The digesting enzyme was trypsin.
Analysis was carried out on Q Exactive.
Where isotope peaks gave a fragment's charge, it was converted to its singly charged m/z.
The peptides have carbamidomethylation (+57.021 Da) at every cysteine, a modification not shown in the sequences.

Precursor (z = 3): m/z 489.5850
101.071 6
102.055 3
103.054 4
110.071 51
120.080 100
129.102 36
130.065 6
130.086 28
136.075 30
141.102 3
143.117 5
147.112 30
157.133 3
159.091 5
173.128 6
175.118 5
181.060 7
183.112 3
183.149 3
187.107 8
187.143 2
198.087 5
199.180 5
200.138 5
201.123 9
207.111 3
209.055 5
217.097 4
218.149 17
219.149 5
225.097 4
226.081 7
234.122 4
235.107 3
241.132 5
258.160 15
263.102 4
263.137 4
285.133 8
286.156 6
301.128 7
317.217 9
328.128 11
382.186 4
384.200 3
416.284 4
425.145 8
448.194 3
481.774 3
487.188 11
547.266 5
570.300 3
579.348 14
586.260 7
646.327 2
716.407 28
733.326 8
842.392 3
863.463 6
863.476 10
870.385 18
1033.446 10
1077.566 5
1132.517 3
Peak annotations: 147.112 (y1 +K); 218.149 (y2 +A); 317.217 (y3 +V); 416.284 (y4 +V); 579.348 (y5 +Y); 716.407 (y6 +H); 863.476 (y7 +F); 481.774 (y8^2 +V); 1077.566 (y9 +D); 129.102 (y1-H2O); 130.086 (y1-NH3); 200.138 (y2-H2O); 201.123 (y2-NH3); 225.097 (b2-H2O); 226.081 (b2-NH3); 487.188 (b4-H2O); 586.260 (b5-H2O); 733.326 (b6-H2O); 870.385 (b7-H2O); 1033.446 (b8-H2O); 1132.517 (b9-H2O); 101.071 (a1); 235.107 (internal FD-CO); 263.102 (internal FD); 263.137 (internal YV); 285.133 (internal FH); 301.128 (internal HY); 384.200 (internal VFH); 448.194 (internal FHY); 547.266 (internal VFHY); 110.071 (Imm-H); 120.080 (Imm-F); 136.075 (Imm-Y)
Ranking:
1. QNFDVFHYVVAK - confident, 99%
PTMs: none
Chemical formula: C70H99N17O18
Theoretical neutral mass: 1465.7354 Da
Bonds covered: 9 of 11
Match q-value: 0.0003
Measured neutral mass: 1465.733 Da
Order not fixed by the main ion series: Q1-F3